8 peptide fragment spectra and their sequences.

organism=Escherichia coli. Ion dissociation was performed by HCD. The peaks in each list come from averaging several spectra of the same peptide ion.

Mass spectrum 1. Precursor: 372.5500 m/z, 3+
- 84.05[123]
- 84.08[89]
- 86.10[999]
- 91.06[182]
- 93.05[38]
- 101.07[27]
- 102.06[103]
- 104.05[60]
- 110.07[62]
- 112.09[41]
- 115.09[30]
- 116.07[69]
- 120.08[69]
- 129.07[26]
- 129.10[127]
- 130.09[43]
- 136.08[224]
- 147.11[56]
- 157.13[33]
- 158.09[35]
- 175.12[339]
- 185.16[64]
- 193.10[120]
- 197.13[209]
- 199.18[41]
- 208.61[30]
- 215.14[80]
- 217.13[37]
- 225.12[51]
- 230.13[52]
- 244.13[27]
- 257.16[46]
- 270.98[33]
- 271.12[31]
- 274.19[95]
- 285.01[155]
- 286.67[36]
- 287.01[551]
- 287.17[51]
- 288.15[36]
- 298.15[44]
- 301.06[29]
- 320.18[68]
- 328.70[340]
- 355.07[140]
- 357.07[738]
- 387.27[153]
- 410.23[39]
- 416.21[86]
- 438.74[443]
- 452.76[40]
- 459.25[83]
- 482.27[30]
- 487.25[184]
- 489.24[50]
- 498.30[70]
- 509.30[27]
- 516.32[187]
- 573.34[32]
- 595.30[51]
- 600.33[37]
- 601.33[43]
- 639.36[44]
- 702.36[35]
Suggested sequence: MRQALELVR
Reliability: near certain, 99%
Other contenders: nothing close
Explained intensity: 37%
Order taken from the database: M1-R2
Peak assignments: Imm-L/I at 86.10, y1 at 175.12, y4 at 516.32, b4 at 487.25, y3 at 387.27, Imm-E-H2O at 84.05, Imm-E at 102.06, y2 at 274.19, b3 at 416.21, a4 at 459.25, y4-H2O at 498.30, Imm-M at 104.05, y2-NH3 at 257.16, Imm-R-NH3 at 112.09, b5 at 600.33, b2 at 288.15, y1-NH3 at 158.09, b2-NH3 at 271.12, b3 2+ at 208.61, Imm-Q at 101.07, b4 2+ at 244.13

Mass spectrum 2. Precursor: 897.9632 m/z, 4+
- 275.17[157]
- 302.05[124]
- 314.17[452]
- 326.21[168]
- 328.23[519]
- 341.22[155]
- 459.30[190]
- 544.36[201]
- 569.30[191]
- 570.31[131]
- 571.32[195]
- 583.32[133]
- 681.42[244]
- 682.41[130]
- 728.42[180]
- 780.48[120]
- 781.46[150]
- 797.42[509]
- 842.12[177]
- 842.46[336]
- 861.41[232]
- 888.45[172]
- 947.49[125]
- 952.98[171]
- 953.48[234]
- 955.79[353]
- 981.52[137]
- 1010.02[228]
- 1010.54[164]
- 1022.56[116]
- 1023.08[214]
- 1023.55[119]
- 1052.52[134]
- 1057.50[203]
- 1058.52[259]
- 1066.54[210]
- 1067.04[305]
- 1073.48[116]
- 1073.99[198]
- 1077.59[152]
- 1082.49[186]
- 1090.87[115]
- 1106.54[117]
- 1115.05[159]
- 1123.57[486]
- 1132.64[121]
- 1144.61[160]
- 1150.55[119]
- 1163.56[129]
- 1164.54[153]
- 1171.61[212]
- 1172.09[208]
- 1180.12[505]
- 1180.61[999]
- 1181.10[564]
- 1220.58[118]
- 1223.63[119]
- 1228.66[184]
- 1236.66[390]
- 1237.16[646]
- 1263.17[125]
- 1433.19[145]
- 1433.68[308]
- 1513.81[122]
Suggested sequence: FVHYCPRTLILNNLEFDHADIFDDLKAIQK
Reliability: very likely, 90%
Other contenders: nothing close
Explained intensity: 45%
Order taken from the database: F1-L9, N13-L14, F16-D17, H18-I21, F22-K26, A27-I28, Q29-K30
Peak assignments: y20 2+ isotope at 1180.61, y21 2+ isotope at 1237.16, y20 2+ 2nd isotope at 1181.10, internal TLI at 328.23, y20 2+ at 1180.12, y19 2+ at 1123.57, y21 2+ at 1236.66, y18 2+ isotope at 1067.04, y16 2+ isotope at 953.48, y20-NH3 2+ at 1171.61, y18 2+ at 1066.54, y20-NH3 2+ isotope at 1172.09, y4 at 459.30, y15 2+ at 888.45, y16 2+ at 952.98, y19-NH3 2+ at 1115.05, y2 at 275.17, internal ILN at 341.22, y9 at 1077.59, y13 at 1513.81

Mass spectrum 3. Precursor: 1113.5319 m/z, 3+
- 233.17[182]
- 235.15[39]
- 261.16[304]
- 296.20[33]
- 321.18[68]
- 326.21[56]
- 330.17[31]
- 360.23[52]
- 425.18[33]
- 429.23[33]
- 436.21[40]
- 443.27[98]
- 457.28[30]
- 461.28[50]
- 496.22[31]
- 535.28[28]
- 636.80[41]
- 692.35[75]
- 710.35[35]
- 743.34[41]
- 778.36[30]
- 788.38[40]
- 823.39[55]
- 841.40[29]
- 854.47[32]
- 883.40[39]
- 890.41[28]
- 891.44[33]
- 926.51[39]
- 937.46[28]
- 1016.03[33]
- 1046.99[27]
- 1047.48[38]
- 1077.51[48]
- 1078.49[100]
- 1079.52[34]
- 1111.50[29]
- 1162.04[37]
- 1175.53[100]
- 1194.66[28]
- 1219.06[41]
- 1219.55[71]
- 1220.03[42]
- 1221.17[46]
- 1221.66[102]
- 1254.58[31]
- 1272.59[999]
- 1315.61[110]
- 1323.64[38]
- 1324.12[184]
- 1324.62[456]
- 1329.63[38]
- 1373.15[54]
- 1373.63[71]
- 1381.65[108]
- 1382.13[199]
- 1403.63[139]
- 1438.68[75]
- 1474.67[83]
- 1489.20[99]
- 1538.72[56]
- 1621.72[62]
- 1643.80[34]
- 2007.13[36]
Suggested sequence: FLVTIDPLNTETSNFW[+3.9949]QNHGELNEVDSSK
Reliability: very likely, 90%
Other contenders: nothing close
Explained intensity: 20%
Order taken from the database: F1-L2, I5-H19, G20-L22, N23-E24, S27-K29
Peak assignments: b2 at 261.16, a2 at 233.17, b4-H2O at 443.27, y13-H2O at 1438.68, y3 at 321.18, b3 at 360.23, b4 at 461.28, y10 at 1077.51, y4 at 436.21, b23-NH3 2+ at 1329.63, internal VTID at 429.23, internal TID at 330.17, y7 at 778.36, y5 at 535.28

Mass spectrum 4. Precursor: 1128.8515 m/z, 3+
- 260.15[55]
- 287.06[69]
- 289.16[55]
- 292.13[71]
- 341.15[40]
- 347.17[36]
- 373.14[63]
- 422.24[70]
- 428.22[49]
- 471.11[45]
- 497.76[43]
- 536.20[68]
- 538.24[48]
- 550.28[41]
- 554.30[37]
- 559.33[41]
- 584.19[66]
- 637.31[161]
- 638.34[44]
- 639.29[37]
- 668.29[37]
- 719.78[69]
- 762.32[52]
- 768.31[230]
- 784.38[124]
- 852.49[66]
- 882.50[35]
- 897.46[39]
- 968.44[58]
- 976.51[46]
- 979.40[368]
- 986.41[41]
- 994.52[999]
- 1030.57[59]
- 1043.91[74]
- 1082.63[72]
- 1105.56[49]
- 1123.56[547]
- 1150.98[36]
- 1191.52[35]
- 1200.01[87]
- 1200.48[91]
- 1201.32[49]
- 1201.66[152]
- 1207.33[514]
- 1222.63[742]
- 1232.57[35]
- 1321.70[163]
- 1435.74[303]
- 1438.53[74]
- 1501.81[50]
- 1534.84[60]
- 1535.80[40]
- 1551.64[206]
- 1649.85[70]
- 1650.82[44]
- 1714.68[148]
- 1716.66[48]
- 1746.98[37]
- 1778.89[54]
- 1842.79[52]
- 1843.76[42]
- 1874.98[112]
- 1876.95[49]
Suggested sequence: M[+15.9949]KYDTSELCDIYQEDVNVVEPLFSNFGGR
Reliability: very likely, 90%
Other contenders: nothing close
Explained intensity: 50%
Order taken from the database: M1-Q13, D15-V16, N25-F26, G27-R29
Peak assignments: y9 at 994.52, y11 at 1222.63, y10 at 1123.56, y13 at 1435.74, y12 at 1321.70, y6 at 637.31, y7 at 784.38, internal YQ at 292.13, y15 at 1649.85, internal YQED at 536.20, internal QED at 373.14, y3 at 289.16, y16 at 1778.89, y10-H2O at 1105.56, internal DVNV at 428.22, y9-H2O at 976.51, y9 2+ at 497.76, y5 at 550.28, y8 at 897.46

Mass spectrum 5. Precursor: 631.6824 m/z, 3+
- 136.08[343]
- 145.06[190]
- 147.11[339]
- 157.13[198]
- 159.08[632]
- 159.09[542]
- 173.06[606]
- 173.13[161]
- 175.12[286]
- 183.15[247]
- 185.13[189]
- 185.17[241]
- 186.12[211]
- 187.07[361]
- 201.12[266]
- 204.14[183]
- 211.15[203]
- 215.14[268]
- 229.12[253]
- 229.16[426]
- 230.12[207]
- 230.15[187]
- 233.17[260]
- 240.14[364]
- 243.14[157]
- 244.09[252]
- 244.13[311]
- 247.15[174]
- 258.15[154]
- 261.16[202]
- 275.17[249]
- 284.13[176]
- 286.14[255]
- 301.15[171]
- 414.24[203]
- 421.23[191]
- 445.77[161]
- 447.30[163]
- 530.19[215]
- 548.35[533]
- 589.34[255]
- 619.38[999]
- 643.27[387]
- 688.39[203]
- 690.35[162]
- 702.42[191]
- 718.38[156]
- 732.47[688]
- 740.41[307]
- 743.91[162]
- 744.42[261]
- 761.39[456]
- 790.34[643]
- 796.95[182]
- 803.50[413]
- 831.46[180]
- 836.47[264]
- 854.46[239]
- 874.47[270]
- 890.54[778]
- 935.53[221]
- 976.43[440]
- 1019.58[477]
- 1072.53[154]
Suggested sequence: [+43.0058]-EKIFEALESALATATKK
Reliability: near certain, 99%
Other contenders: nothing close
Explained intensity: 49%
Order taken from the database: F4-E5, S9-A10, A14-K16
Peak assignments: y6 at 619.38, y9 at 890.54, y7 at 732.47, internal SA at 159.08, b1 at 173.06, y5 at 548.35, y10 at 1019.58, b6 at 761.39, y1 at 147.11, internal ATA at 244.13, y14 2+ at 740.41, b7 at 874.47, internal LE-CO at 215.14, internal IF-CO at 233.17, b3 at 414.24, internal IF at 261.16, internal AL-CO at 157.13, a1 at 145.06, internal AL at 185.13, internal TK at 230.15, y15 2+ at 796.95, b2-NH3 at 284.13, b2 at 301.15, y4 at 447.30, b5 at 690.35, y9 2+ at 445.77, internal LE at 243.14, b9-H2O at 1072.53

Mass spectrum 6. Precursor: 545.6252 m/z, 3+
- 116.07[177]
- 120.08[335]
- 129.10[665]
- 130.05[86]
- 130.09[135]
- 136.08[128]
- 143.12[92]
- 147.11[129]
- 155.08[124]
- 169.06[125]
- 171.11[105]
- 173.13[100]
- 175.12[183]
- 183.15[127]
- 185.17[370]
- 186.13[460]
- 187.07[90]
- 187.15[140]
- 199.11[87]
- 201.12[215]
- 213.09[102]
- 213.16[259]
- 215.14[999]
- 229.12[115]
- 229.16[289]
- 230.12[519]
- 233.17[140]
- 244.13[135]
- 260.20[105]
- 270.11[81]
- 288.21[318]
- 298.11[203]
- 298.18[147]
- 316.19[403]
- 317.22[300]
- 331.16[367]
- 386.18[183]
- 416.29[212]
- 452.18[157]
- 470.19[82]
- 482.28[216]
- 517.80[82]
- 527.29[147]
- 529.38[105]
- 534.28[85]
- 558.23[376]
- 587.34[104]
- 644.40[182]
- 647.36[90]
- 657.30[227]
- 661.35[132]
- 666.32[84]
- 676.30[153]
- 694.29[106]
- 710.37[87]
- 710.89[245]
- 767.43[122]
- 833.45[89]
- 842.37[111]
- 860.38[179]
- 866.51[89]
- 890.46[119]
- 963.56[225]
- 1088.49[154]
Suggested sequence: EGEATLAPSLDLVGKI with a sodium ion in place of a proton (+21.982 Da); the site is not settled
Reliability: near certain, 99%
Other contenders: nothing close
Peak assignments: y3 at 317.22, y9 at 963.56, y9 2+ at 482.28, y4 at 416.29, b3-H2O at 298.11, b11-H2O at 1088.49, b2-H2O at 169.06, y5 at 529.38, y2 at 260.20, b2 at 187.07, y8 at 866.51, b5-H2O at 470.19, y10 2+ at 517.80

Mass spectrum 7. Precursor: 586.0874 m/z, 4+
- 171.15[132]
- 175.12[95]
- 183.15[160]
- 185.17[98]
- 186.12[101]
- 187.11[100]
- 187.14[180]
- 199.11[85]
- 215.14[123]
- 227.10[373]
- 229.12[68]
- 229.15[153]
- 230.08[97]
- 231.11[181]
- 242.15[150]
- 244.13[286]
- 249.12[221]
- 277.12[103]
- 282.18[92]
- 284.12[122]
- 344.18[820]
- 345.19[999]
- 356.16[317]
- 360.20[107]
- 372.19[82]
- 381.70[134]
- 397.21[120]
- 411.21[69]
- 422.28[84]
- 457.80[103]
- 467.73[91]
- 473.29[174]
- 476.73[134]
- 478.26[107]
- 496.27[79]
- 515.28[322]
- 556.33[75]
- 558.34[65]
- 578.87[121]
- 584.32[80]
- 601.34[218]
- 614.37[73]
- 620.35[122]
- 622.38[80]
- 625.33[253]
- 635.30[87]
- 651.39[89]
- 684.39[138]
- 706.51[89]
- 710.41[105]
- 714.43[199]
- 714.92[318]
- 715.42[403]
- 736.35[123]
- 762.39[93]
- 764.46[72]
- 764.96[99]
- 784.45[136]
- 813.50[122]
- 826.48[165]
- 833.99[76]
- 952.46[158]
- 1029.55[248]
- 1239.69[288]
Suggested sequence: EFIATLVSIKPLPGLHFTTTR
Reliability: near certain, 99%
Other contenders: nothing close
Explained intensity: 24%
Order taken from the database: E1-F2, A4-L6, S8-I9, P11-L12, P13-L15
Peak assignments: y9 2+ at 515.28, y11 at 1239.69, y5 at 625.33, y9 at 1029.55, a2 at 249.12, y12 2+ at 684.39, y14 2+ at 784.45, y6 2+ at 381.70, y11 2+ at 620.35, y4 at 478.26, b2 at 277.12, y1 at 175.12, y6 at 762.39, y18 3+ at 651.39, b3-H2O at 372.19, y15 2+ at 833.99, y15 3+ at 556.33

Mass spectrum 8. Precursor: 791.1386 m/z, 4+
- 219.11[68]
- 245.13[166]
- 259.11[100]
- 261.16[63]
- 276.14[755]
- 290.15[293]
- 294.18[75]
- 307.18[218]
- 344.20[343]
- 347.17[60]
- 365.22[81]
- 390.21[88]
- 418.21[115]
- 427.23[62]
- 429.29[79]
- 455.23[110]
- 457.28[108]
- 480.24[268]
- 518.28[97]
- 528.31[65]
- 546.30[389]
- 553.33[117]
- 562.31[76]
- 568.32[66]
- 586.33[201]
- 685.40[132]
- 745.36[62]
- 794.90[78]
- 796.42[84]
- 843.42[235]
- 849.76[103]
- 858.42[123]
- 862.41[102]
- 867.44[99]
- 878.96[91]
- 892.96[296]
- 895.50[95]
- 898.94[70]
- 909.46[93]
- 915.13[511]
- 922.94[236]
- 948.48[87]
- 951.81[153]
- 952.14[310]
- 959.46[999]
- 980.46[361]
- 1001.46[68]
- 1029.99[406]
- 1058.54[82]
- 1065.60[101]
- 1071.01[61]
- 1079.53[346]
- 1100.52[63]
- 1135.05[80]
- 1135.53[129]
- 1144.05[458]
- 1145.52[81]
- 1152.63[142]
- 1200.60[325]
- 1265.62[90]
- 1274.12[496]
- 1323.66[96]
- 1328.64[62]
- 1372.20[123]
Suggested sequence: AAFQ[+0.9840]PVFLEVVDESYRHNVPAGSESHFK
Reliability: near certain, 99%
Other contenders: nothing close
Explained intensity: 60%
Order taken from the database: A1-F3, S14-N18, A21-E24, S25-H26, F27-K28
Peak assignments: y9 at 959.46, y24 3+ at 915.13, y22 2+ at 1274.12, y20 2+ at 1144.05, y18 2+ at 1029.99, y17 2+ at 980.46, y19 2+ at 1079.53, internal PVF at 344.20, y21 2+ at 1200.60, b3 at 290.15, y9 2+ at 480.24, y16 2+ at 922.94, internal PVFLE at 586.33, internal PVFLEV at 685.40, y20-NH3 2+ at 1135.53, y15 2+ at 858.42, y24 2+ at 1372.20, internal PVFL at 457.28, y22 3+ at 849.76, y8 at 862.41, y4 at 518.28, y23 2+ at 1323.66, y22-NH3 2+ at 1265.62, internal FLE at 390.21, y10 at 1058.54, y20-H2O 2+ at 1135.05, y2 at 294.18, internal AF at 219.11, internal FL at 261.16, b7-NH3 at 745.36, y19-NH3 2+ at 1071.01